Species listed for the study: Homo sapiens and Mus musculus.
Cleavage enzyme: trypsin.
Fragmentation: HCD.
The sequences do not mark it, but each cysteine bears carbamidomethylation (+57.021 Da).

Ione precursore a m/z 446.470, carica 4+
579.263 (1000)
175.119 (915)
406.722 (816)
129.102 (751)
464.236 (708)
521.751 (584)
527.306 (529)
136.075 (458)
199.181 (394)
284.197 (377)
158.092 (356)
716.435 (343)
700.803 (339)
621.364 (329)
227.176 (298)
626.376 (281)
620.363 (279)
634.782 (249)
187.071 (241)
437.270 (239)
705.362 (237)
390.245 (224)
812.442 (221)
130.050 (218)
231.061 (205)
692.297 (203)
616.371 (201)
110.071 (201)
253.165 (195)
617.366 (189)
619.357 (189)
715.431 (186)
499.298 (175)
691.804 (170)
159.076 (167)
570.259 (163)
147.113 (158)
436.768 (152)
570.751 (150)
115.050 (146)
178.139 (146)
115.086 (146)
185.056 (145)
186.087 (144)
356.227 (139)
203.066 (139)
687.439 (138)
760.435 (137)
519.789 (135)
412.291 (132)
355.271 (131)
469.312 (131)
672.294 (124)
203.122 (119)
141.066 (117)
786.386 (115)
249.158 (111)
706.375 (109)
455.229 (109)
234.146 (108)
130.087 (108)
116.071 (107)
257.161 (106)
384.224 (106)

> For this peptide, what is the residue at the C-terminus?
K (lysine).

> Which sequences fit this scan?
ILGVGGEDDDGEVHRSK - 0.99

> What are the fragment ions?
147.113,y1
234.146,y2
390.245,y3
527.306,y4
626.376,y5
812.442,y7
406.722,y7++
464.236,y8++
521.751,y9++
579.263,y10++
672.294,y12++
700.803,y13++
227.176,b2
284.197,b3
129.102,y1-H2O
130.087,y1-NH3
455.229,y8-H2O++
570.259,y10-H2O++
570.751,y10-NH3++
634.782,y11-H2O++
691.804,y13-H2O++
692.297,y13-NH3++
199.181,a2
115.050,int. GG
159.076,int. GE-CO
187.071,int. GE
203.066,int. DD-CO
231.061,int. DD
110.071,immonium H

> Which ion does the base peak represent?
mz=579.263; ion=y10++; description=the last 10 residues (DDDGEVHRSK), charge 2+